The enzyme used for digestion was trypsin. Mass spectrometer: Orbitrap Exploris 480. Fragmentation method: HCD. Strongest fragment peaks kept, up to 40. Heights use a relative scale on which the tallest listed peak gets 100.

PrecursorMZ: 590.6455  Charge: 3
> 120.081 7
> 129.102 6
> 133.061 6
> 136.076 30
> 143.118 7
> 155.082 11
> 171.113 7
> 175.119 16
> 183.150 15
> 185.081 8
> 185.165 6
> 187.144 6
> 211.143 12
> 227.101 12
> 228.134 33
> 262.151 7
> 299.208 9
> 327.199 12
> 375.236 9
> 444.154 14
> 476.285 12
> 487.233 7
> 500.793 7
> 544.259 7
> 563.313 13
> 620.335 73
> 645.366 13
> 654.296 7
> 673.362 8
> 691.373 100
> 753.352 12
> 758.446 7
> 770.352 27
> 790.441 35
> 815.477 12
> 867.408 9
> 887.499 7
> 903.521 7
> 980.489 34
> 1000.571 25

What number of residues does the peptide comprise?
A total of 18 residues.

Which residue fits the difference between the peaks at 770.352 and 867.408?
Between the peaks lies a gap of 97.056, matching proline (P), for which the residue mass is 97.053.

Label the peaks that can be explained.
| m/z | ion |
|---|---|
| 175.119 | y(1) +R |
| 262.151 | y(2) +S |
| 375.236 | y(3) +L |
| 476.285 | y(4) +T |
| 563.313 | y(5) +S |
| 620.335 | y(6) +G |
| 691.373 | y(7) +A |
| 790.441 | y(8) +V |
| 903.521 | y(9) +L |
| 1000.571 | y(10) +P |
| 500.793 | y(10)^2+ |
| 228.134 | b(3) +GGL |
| 327.199 | b(4) +V |
| 487.233 | b(5) +C[Carbamidomethyl] |
| 544.259 | b(6) +G |
| 770.352 | b(8) +PE |
| 867.408 | b(9) +P |
| 980.489 | b(10) +L |
| 673.362 | y(7)-H2O |
| 299.208 | a(4) |
| 143.118 | int(GL-CO) |
| 155.082 | int(GP) |
| 171.113 | int(GL) |
| 183.150 | int(PL-CO) |
| 211.143 | int(PL) |
| 227.101 | int(PE) |
| 444.154 | int(C[Carbamidomethyl]GPE) |

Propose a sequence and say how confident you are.
GGLVC[Carbamidomethyl]GPEPLVAGSTLSR 99%

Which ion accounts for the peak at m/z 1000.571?
m/z 1000.571, ion y(10), the last 10 residues (PLVAGSTLSR), charge 1+.

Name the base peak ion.
The annotation at m/z 691.373 is y(7), which stands for the last 7 residues (AGSTLSR), charge 1+.